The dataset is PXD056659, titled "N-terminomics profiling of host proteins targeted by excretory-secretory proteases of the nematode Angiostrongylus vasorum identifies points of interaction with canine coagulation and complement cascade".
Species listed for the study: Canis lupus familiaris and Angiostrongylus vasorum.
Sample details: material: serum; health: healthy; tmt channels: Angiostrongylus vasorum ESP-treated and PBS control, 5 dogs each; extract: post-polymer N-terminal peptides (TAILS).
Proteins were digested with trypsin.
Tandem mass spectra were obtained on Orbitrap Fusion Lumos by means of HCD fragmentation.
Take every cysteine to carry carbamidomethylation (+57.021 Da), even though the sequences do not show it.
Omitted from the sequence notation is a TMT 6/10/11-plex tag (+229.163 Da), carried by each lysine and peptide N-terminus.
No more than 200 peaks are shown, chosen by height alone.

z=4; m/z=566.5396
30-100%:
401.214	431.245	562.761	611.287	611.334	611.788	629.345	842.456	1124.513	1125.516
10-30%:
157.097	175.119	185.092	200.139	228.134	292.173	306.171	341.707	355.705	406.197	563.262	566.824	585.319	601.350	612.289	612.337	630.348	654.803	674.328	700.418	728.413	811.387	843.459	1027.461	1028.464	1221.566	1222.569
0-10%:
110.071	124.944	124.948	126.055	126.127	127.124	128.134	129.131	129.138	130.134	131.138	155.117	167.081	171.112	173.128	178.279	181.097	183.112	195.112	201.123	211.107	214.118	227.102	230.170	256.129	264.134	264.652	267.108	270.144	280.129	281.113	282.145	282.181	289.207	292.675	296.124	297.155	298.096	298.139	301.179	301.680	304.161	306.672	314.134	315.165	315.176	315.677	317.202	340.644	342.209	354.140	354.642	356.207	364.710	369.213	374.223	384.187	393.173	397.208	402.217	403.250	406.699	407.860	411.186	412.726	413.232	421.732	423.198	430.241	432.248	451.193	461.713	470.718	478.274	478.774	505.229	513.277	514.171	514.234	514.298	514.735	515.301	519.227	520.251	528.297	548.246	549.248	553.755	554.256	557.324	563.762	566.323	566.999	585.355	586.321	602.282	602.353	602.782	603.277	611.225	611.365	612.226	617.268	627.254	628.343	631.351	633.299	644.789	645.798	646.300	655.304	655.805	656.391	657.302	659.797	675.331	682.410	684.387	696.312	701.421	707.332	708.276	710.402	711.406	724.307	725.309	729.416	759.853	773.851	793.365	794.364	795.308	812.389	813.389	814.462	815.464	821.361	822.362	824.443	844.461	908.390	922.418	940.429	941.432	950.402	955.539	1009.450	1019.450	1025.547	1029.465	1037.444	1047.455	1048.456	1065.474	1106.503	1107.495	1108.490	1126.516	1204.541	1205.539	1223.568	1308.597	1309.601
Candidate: SGGPTVNLSPPSEHCIPER
Confidence: very strong, 99%
Other contenders: none close
Mods: only the fixed ones
Chemical formula: C93[13C]4H156N27[15N]O32S
Monoisotopic mass: 2262.1266 Da
Precursor mass error: +1.2 ppm
Explained intensity: 84%
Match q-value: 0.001
Precursor neutral mass: 2262.129 Da
Order taken from the database: none
Peak identities:
- y10^2, 611.287
- b5, 629.345
- y9, 1124.513
- b3, 431.245
- b5-H2O, 611.334
- y10^2 iso1, 611.788
- y9^2, 562.761
- b7, 842.456
- y9 iso1, 1125.516
- y3, 401.214
- y10, 1221.566
- y8, 1027.461
- b6, 728.413
- y6, 811.387
- y5, 674.328
- a5, 601.350
- y9^2 iso1, 563.262
- int SP-CO, 157.097
- b5 iso1, 630.348
- y1, 175.119
- y10 iso1, 1222.569
- y11^2, 654.803
- a6, 700.418
- int NL-CO, 200.139
- int PTVNLS, 612.337
- y8 iso1, 1028.464
- y6^2, 406.197
- int NL, 228.134
- b7 iso1, 843.459
- y10^2 iso2, 612.289
- int SP, 185.092
- y7, 940.429
- y6 iso1, 812.389
- y4, 514.298
- y8^2, 514.234
- int VN, 214.118
- b3 iso1, 432.248
- y9 iso2, 1126.516
- b2, 374.223
- y3-NH3, 384.187
- int PPSE, 411.186
- y11, 1308.597
- int PSEHCI, 724.307
- b6 iso1, 729.416
- y11^2 iso1, 655.304
- y5 iso1, 675.331
- a5 iso1, 602.353
- intact tag, 230.170
- int PSEHC, 611.225
- int PPSEHC, 708.276
- y10-H2O^2, 602.282
- y9^2 iso2, 563.762
- y3 iso1, 402.217
- b6-H2O, 710.402
- int SPP, 282.145
- int TV-H2O, 183.112
- y11 iso1, 1309.601
- y7 iso1, 941.432
- b1, 317.202
- b4, 528.297
- y9-H2O^2, 553.755
- int PPSEH, 548.246
- y9-H2O, 1106.503
- y8^2 iso1, 514.735
- y11-H2O^2, 645.798
- int SPP-H2O, 264.134
- a3, 403.250
- int TVN-H2O, 297.155
- y10 iso2, 1223.568
- a6 iso1, 701.421
- int PSEH, 451.193
- int TV, 201.123
- y8-H2O, 1009.450
- y7-H2O^2, 461.713
- int TVN, 315.165
- y10-H2O^2 iso1, 602.782
- int SP-H2O, 167.081
- int PSE-H2O, 296.124
- a7, 814.462
- y8 iso2, 1029.465
- int PSE, 314.134
- int TV-CO, 173.128
- int PP, 195.112
- imm. H, 110.071
- y4 iso1, 515.301
- y10-NH3, 1204.541
- b7-H2O, 824.443
- y11-H2O^2 iso1, 646.300
- y7^2, 470.718
- y9-H2O^2 iso1, 554.256
- y7-H2O, 922.418
- y8-H2O^2, 505.229
- tag reporter, 130.134
- tag reporter, 126.127
- int SEHC, 514.171
- int GPT, 256.129
- y6^2 iso1, 406.699
- b7 iso2, 844.461
- int HC, 298.096
- int PE, 227.102
- tag reporter, 131.138
- y11^2 iso2, 655.805
- y10^3, 407.860
- int EH, 267.108
- tag reporter, 129.138
- y5-NH3, 657.302
- int PSEHCI iso1, 725.309
- y13-NH3^2, 759.853
- b6-H2O iso1, 711.406
- y6 iso2, 813.389
- y2, 304.161
- a1, 289.207
- int SEH, 354.140
- b5 iso2, 631.351
- a7 iso1, 815.464
- b9-NH3, 1025.547
- int PPSEH iso1, 549.248
- tag reporter, 128.134
- b8, 955.539
- y10-NH3 iso1, 1205.539
- tag reporter, 127.124
- tag reporter, 129.131